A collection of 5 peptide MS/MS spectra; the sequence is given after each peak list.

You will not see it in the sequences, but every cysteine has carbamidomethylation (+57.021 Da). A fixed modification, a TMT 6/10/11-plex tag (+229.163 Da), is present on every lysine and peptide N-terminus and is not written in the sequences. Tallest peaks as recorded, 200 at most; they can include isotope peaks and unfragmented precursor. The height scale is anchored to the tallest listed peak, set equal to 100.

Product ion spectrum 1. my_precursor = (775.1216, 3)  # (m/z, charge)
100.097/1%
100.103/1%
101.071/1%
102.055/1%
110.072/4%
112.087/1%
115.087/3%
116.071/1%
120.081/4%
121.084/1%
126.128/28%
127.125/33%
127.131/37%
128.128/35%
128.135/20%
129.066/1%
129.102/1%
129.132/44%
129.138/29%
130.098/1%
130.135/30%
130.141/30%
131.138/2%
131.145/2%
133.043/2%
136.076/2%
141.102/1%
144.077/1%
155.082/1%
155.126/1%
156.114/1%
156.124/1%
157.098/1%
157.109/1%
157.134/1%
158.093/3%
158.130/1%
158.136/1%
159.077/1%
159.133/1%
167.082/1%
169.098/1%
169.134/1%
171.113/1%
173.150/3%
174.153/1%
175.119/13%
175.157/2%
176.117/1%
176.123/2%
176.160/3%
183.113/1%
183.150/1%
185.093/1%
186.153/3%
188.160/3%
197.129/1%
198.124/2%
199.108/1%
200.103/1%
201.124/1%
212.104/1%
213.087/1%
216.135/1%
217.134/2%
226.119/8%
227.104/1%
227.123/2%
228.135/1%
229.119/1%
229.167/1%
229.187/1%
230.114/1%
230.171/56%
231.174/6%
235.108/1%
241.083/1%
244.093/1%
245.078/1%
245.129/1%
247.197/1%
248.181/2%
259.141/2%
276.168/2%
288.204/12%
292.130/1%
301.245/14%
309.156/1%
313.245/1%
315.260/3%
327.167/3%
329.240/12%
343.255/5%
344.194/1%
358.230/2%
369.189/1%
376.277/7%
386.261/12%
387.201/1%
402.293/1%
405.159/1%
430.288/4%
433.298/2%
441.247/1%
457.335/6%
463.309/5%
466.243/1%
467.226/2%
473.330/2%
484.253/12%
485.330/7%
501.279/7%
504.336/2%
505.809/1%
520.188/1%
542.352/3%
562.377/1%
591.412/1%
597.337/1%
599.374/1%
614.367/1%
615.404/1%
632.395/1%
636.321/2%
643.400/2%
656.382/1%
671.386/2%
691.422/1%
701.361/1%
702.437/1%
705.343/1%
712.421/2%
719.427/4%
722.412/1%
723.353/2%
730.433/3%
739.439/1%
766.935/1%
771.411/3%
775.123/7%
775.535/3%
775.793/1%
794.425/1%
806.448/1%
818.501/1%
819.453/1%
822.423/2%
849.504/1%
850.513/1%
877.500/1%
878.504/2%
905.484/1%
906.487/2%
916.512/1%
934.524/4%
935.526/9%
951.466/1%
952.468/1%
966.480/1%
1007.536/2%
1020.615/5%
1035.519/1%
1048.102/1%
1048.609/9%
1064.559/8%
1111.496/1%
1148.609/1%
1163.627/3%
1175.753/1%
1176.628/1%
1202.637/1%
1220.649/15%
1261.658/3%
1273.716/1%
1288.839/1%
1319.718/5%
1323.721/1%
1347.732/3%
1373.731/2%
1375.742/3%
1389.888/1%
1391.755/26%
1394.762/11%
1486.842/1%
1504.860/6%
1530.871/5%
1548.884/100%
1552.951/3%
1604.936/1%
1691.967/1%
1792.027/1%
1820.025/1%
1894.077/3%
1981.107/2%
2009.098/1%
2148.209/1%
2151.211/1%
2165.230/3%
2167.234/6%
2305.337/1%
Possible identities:
1. LSPEDYTLKVSQAGK: 0.90
Error: +1.1 ppm
Cleavages seen: 13 of 14
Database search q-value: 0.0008
Source protein: Cathepsin D (CTSD, P07339)
Position in protein: 349-363
Peak assignments:
| m/z | ion |
|---|---|
| 101.071 | immonium Q |
| 102.055 | immonium E |
| 126.128 | reporter ion |
| 127.125 | reporter ion |
| 127.131 | reporter ion |
| 128.128 | reporter ion |
| 128.135 | reporter ion |
| 129.132 | reporter ion |
| 129.138 | reporter ion |
| 130.135 | reporter ion |
| 130.141 | reporter ion |
| 131.138 | reporter ion |
| 131.145 | reporter ion |
| 136.076 | immonium Y |
| 230.171 | cleaved tag |
| 231.174 | cleaved tag isotope |
| 315.260 | a1 |
| 343.255 | b1 |
| 376.277 | y1 |
| 402.293 | a2 |
| 430.288 | b2 |
| 433.298 | y2 |
| 504.336 | y3 |
| 632.395 | y4 |
| 656.382 | b4 |
| 719.427 | y5 |
| 771.411 | b5 |
| 775.123 | precursor 3+ |
| 818.501 | y6 |
| 1035.519 | b7 |
| 1148.609 | b8 |
| 1175.753 | y7 |
| 1288.839 | y8 |
| 1389.888 | y9 |
| 1552.951 | y10 |
| 1604.936 | b10 |
| 1691.967 | b11 |
| 1792.027 | a12 |
| 1820.025 | b12 |
| 1894.077 | y13 |
| 1981.107 | y14 |

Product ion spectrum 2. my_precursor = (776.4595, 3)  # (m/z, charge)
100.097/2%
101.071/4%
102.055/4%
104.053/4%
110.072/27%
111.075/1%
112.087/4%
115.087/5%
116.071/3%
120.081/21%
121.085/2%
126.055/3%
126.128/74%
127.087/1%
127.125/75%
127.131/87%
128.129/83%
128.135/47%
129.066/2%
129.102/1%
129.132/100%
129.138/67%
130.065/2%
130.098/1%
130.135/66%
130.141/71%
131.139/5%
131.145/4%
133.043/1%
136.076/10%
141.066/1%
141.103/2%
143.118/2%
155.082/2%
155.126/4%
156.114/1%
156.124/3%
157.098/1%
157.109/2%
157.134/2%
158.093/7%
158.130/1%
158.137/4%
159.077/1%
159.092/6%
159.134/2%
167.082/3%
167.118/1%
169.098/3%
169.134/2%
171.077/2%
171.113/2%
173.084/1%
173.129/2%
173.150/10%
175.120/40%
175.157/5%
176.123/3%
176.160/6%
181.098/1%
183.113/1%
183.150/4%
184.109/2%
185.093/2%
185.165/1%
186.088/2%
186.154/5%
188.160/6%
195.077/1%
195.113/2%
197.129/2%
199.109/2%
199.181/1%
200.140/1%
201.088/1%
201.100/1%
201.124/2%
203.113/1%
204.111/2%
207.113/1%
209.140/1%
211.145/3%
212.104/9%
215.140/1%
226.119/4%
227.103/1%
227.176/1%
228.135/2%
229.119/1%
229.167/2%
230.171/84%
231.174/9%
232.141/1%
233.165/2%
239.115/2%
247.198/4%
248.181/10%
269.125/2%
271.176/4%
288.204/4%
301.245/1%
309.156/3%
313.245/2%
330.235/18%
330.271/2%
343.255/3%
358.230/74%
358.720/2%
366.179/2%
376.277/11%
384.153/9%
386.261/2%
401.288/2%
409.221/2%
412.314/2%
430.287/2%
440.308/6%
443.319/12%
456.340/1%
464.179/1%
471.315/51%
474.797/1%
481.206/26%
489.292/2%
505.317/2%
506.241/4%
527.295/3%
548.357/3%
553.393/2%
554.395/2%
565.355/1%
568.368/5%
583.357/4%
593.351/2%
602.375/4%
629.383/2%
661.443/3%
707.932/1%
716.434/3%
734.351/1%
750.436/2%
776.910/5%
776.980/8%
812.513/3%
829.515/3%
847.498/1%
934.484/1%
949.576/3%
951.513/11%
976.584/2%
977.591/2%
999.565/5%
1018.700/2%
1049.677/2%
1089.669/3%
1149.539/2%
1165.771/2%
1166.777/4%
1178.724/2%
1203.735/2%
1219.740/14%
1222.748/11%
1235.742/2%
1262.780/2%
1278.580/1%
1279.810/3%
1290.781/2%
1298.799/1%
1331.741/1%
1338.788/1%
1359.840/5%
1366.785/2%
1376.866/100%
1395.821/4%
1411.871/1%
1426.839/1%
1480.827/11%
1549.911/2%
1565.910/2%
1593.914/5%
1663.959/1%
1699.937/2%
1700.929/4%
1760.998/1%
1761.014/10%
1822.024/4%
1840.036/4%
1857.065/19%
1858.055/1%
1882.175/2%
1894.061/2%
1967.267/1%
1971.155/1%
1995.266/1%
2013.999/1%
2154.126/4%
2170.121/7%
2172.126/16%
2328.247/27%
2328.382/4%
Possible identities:
1. QLPPNGDPNFKLFIIR: 0.99
Error: -0.0 ppm
Cleavages seen: 12 of 15
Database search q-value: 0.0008
Source protein: Far upstream element-binding protein 2 (KHSRP, Q92945)
Position in protein: 463-478
Peak assignments:
| m/z | ion |
|---|---|
| 101.071 | immonium Q |
| 112.087 | immonium R-NH3 |
| 120.081 | immonium F |
| 121.085 | immonium F isotope |
| 126.128 | reporter ion |
| 127.125 | reporter ion |
| 127.131 | reporter ion |
| 128.129 | reporter ion |
| 128.135 | reporter ion |
| 129.132 | reporter ion |
| 129.138 | reporter ion |
| 130.135 | reporter ion |
| 130.141 | reporter ion |
| 131.139 | reporter ion |
| 131.145 | reporter ion |
| 157.109 | y1-H2O |
| 158.093 | y1-NH3 |
| 167.118 | internal PP-CO |
| 175.120 | y1 |
| 176.123 | y1 isotope |
| 183.150 | internal LP-CO |
| 184.109 | internal PN-CO |
| 195.113 | internal PP |
| 199.181 | internal II-CO |
| 211.145 | internal LP |
| 212.104 | internal PN |
| 227.176 | internal II |
| 230.171 | cleaved tag |
| 231.174 | cleaved tag isotope |
| 269.125 | internal PNG |
| 271.176 | y2-NH3 |
| 288.204 | y2 |
| 309.156 | internal PPN |
| 330.235 | a1 |
| 358.230 | b1 |
| 366.179 | internal PPNG |
| 384.153 | internal PNGD |
| 401.288 | y3 |
| 443.319 | a2 |
| 471.315 | b2 |
| 481.206 | internal PPNGD |
| 548.357 | y4 |
| 568.368 | b3 |
| 661.443 | y5 |
| 716.434 | internal PNFK |
| 829.515 | internal PNFKL |
| 934.484 | b7-NH3 |
| 951.513 | b7 |
| 976.584 | internal PNFKLF |
| 977.591 | internal PNFKLF isotope |
| 1018.700 | y6 |
| 1165.771 | y7 |
| 1262.780 | y8-NH3 |
| 1279.810 | y8 |
| 1359.840 | y9-NH3 |
| 1376.866 | y9 |
| 1840.036 | y14-NH3 |
| 1857.065 | y14 |
| 1858.055 | y14 isotope |

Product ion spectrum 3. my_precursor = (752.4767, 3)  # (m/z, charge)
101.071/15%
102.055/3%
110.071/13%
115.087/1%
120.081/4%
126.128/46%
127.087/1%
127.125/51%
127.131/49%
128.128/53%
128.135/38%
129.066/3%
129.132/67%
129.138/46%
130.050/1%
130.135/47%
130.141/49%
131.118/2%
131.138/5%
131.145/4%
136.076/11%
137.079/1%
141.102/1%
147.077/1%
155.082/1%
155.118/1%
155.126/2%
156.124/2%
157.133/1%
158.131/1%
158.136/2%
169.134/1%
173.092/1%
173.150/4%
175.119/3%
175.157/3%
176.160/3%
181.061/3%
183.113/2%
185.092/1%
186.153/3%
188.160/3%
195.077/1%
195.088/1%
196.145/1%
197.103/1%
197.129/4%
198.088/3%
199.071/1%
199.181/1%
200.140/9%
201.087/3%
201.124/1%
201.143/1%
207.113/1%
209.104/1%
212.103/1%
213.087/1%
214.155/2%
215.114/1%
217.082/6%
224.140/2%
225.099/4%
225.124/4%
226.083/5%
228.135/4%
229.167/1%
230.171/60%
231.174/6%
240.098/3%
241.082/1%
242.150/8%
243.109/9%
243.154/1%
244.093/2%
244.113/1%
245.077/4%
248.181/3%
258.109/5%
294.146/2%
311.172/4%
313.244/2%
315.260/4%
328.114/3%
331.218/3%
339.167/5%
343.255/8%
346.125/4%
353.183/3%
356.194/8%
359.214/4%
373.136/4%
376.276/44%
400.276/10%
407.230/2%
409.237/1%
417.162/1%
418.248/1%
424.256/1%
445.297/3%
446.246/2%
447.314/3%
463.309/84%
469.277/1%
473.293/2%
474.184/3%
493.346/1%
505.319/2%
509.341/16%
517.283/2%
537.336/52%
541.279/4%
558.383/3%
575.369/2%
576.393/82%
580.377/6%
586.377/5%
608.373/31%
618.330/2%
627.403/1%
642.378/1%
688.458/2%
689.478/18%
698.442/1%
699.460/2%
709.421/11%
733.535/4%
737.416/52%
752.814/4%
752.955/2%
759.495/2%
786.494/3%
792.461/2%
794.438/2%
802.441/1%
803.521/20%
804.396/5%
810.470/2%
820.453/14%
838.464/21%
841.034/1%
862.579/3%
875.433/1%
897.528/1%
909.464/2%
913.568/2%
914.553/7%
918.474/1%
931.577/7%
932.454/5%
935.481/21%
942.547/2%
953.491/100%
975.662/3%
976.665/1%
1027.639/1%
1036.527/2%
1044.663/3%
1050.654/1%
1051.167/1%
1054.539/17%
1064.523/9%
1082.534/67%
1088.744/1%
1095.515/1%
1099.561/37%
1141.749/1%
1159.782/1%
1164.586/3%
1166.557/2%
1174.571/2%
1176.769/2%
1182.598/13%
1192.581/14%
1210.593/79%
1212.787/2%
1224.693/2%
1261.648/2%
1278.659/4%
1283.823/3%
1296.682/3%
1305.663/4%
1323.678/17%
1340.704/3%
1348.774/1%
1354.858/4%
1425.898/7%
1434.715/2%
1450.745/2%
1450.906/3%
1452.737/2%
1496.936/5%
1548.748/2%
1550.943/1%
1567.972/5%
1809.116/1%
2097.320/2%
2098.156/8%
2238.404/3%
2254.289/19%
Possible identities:
1. LRVDKAAAAAAALQAK: 0.90
Error: -0.5 ppm
Cleavages seen: 11 of 15
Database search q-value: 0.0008
Source protein: Large ribosomal subunit protein uL4 (RPL4, P36578)
Position in protein: 349-364
Peak assignments:
| m/z | ion |
|---|---|
| 101.071 | immonium Q |
| 126.128 | reporter ion |
| 127.125 | reporter ion |
| 127.131 | reporter ion |
| 128.128 | reporter ion |
| 128.135 | reporter ion |
| 129.132 | reporter ion |
| 129.138 | reporter ion |
| 130.135 | reporter ion |
| 130.141 | reporter ion |
| 131.138 | reporter ion |
| 131.145 | reporter ion |
| 230.171 | cleaved tag |
| 231.174 | cleaved tag isotope |
| 315.260 | a1 |
| 343.255 | b1 |
| 376.276 | y1 |
| 447.314 | y2 |
| 575.369 | y3 |
| 688.458 | y4 |
| 759.495 | y5 |
| 841.034 | b13 2+ |
| 931.577 | b15-H2O 2+ |
| 1141.749 | b6 |
| 1212.787 | b7 |
| 1283.823 | b8 |
| 1354.858 | b9 |
| 1425.898 | b10 |
| 1496.936 | b11 |
| 1550.943 | b12-NH3 |
| 1567.972 | b12 |
| 1809.116 | b14 |

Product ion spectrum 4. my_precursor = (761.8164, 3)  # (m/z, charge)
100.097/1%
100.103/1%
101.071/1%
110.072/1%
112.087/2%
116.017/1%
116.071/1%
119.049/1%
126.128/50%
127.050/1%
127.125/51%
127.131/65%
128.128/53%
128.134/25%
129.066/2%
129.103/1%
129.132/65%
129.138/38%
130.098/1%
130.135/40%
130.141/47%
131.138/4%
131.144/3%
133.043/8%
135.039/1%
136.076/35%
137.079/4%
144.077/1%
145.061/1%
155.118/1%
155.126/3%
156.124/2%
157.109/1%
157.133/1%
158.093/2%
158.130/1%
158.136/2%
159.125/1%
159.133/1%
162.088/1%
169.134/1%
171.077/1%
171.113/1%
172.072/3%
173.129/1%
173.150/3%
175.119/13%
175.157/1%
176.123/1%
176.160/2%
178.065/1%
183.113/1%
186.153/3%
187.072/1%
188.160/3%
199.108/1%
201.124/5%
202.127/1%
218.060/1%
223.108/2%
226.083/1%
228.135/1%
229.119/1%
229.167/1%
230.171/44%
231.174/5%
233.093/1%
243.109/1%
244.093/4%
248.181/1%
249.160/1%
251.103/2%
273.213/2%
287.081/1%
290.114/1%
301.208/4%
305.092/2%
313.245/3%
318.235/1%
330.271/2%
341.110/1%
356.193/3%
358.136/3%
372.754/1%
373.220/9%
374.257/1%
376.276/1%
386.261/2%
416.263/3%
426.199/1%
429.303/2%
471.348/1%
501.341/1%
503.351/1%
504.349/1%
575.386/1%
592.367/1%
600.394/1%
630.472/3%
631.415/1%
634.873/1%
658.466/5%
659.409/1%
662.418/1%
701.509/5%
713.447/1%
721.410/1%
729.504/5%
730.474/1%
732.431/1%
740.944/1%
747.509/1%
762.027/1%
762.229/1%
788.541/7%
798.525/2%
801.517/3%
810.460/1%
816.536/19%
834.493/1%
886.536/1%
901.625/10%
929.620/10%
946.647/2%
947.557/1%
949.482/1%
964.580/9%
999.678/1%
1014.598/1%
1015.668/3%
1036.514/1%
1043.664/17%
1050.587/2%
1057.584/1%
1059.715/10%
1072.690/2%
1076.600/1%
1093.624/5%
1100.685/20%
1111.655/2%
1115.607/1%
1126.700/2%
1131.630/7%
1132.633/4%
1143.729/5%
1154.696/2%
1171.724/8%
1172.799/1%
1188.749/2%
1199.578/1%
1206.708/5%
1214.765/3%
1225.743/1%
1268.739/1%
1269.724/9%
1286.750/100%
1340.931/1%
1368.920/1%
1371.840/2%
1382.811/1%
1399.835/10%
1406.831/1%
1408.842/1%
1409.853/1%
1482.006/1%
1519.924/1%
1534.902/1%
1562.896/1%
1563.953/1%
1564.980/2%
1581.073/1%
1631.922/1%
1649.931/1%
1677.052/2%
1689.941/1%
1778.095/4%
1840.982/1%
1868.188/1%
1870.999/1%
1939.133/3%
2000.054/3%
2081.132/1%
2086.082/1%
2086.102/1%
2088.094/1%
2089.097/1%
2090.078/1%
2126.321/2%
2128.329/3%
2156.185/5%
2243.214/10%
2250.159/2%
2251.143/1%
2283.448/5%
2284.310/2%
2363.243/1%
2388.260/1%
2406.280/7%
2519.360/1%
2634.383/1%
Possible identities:
1. KKDIPVLVATDVAAR: 0.90
Error: -0.9 ppm
Cleavages seen: 8 of 14
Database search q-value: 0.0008
Source protein: ATP-dependent RNA helicase DDX42 (DDX42, Q86XP3)
Position in protein: 546-560
Peak assignments:
| m/z | ion |
|---|---|
| 112.087 | immonium R-NH3 |
| 126.128 | reporter ion |
| 127.125 | reporter ion |
| 127.131 | reporter ion |
| 128.128 | reporter ion |
| 128.134 | reporter ion |
| 129.132 | reporter ion |
| 129.138 | reporter ion |
| 130.135 | reporter ion |
| 130.141 | reporter ion |
| 131.138 | reporter ion |
| 131.144 | reporter ion |
| 157.109 | y1-H2O |
| 158.093 | y1-NH3 |
| 175.119 | y1 |
| 176.123 | y1 isotope |
| 230.171 | cleaved tag |
| 231.174 | cleaved tag isotope |
| 416.263 | y4 |
| 1014.598 | y10 |
| 1059.715 | b3 |
| 1111.655 | y11 |
| 1172.799 | b4 |
| 1340.931 | a6 |
| 1368.920 | b6 |
| 1482.006 | b7 |
| 1581.073 | b8 |
| 1868.188 | b11 |
| 2283.448 | precursor |

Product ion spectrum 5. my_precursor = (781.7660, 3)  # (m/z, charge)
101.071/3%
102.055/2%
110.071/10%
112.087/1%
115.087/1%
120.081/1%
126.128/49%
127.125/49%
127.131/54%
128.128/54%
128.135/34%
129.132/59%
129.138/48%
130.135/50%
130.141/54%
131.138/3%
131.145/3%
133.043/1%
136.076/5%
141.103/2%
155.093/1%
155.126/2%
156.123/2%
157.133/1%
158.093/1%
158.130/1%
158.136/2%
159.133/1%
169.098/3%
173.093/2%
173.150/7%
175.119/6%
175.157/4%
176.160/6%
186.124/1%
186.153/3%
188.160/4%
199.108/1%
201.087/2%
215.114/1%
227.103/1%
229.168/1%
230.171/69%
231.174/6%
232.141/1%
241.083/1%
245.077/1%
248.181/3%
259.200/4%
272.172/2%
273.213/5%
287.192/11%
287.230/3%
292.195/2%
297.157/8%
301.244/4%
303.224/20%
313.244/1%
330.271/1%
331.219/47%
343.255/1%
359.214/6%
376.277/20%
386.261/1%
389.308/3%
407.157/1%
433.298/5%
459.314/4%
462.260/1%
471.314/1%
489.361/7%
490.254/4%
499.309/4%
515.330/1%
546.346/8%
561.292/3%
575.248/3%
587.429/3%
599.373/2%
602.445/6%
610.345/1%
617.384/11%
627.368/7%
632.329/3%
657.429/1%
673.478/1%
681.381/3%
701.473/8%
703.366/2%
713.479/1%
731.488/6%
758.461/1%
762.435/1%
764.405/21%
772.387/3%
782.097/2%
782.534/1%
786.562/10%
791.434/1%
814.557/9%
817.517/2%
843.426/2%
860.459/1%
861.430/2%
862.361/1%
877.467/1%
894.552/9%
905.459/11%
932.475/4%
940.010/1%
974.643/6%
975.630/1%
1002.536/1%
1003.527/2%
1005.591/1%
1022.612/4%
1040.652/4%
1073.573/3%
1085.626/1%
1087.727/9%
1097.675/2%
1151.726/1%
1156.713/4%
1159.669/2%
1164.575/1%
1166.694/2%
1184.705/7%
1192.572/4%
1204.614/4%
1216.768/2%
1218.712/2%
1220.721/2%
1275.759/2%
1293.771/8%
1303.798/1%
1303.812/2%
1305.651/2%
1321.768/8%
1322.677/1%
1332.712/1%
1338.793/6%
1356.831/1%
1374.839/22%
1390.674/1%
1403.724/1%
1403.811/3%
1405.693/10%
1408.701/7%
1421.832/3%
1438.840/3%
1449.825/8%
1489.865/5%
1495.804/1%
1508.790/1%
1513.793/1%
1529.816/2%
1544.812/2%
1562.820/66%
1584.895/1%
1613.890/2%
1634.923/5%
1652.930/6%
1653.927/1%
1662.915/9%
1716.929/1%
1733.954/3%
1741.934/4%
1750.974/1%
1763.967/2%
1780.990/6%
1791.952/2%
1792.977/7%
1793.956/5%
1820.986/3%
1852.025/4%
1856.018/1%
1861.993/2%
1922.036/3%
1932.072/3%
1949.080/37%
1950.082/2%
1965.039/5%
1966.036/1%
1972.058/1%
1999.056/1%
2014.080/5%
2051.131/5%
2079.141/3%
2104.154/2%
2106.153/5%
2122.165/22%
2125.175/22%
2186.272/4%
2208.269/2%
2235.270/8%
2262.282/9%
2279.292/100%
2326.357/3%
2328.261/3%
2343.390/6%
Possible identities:
1. TPAQYDASELKASM[+15.9949]K: 0.99
Error: +0.1 ppm
Cleavages seen: 10 of 14
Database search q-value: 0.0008
Peak assignments:
| m/z | ion |
|---|---|
| 101.071 | immonium Q |
| 102.055 | immonium E |
| 126.128 | reporter ion |
| 127.125 | reporter ion |
| 127.131 | reporter ion |
| 128.128 | reporter ion |
| 128.135 | reporter ion |
| 129.132 | reporter ion |
| 129.138 | reporter ion |
| 130.135 | reporter ion |
| 130.141 | reporter ion |
| 131.138 | reporter ion |
| 131.145 | reporter ion |
| 136.076 | immonium Y |
| 230.171 | cleaved tag |
| 231.174 | cleaved tag isotope |
| 303.224 | a1 |
| 331.219 | b1 |
| 376.277 | y1 |
| 459.314 | y2-CH4SO |
| 471.314 | a3 |
| 499.309 | b3 |
| 546.346 | y3-CH4SO |
| 599.373 | a4 |
| 610.345 | y3 |
| 617.384 | y4-CH4SO |
| 627.368 | b4 |
| 681.381 | y4 |
| 877.467 | a6 |
| 905.459 | b6 |
| 974.643 | y5-CH4SO |
| 1087.727 | y6-CH4SO |
| 1151.726 | y6 |
| 1164.575 | a9 |
| 1192.572 | b9 |
| 1216.768 | y7-CH4SO |
| 1303.798 | y8-CH4SO |
| 1305.651 | b10 |
| 1374.839 | y9-CH4SO |
| 1438.840 | y9 |
| 1489.865 | y10-CH4SO |
| 1634.923 | a11 |
| 1652.930 | y11-CH4SO |
| 1653.927 | y11-CH4SO isotope |
| 1662.915 | b11 |
| 1716.929 | y11 |
| 1733.954 | b12 |
| 1780.990 | y12-CH4SO |
| 1792.977 | a13 |
| 1820.986 | b13 |
| 1852.025 | y13-CH4SO |
| 1949.080 | y14-CH4SO |
| 1950.082 | y14-CH4SO isotope |

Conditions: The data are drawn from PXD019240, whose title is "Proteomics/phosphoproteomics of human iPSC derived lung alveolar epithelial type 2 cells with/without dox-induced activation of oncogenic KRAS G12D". Organism: Homo sapiens. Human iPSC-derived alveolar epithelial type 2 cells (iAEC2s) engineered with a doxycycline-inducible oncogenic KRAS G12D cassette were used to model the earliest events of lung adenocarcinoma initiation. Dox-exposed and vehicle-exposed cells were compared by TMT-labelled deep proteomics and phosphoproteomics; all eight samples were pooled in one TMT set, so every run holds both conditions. Proteins were digested with trypsin. What were the spectra measured on? Q Exactive HF-X. These are deconvoluted peaks, so an ion of higher charge, the precursor included, can appear at its 1+ m/z.